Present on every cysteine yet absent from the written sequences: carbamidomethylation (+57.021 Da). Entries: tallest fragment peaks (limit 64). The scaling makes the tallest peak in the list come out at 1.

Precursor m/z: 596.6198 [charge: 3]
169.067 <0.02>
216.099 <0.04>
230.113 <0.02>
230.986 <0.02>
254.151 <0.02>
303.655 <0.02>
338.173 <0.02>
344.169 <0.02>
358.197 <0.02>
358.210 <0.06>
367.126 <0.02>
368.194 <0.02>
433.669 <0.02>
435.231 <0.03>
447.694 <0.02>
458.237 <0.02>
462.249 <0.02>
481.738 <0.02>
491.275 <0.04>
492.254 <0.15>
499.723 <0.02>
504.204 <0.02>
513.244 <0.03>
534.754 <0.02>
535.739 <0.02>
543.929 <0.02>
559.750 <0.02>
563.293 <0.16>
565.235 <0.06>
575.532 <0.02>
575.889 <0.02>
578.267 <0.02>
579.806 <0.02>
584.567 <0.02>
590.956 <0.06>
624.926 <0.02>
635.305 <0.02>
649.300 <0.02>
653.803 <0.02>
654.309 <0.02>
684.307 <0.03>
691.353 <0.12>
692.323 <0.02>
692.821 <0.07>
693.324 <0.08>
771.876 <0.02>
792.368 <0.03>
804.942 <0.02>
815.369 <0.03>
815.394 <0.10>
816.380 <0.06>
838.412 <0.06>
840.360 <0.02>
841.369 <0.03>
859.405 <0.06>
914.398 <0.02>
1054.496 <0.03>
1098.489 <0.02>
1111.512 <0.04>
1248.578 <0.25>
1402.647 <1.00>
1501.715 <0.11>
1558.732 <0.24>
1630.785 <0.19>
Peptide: ASAGVPGHGSEFQAGPYR
Confidence in the match: 0.99
Calculated mass: 1786.8387 Da
Ion assignments:
1402.647,y13
1248.578,y11
1558.732,y15
563.293,y5
492.254,y4
691.353,y6
1501.715,y14
815.394,y16²⁺
693.324,y13-NH3²⁺
692.821,y13-H2O²⁺
565.235,int PGHGSE
838.412,y7
1111.512,y10
216.099,int SAG
435.231,y3
1054.496,y9
368.194,b5-H2O
254.151,int GVP
543.929,y16³⁺
230.113,b3

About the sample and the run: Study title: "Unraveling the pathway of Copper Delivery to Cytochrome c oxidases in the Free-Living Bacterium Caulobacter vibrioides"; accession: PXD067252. Source species: Caulobacter vibrioides NA1000. Sample conditions: strain: NA1000; material: whole cells. Enzymatic digestion was performed using trypsin. What were the spectra measured on? timsTOF Pro.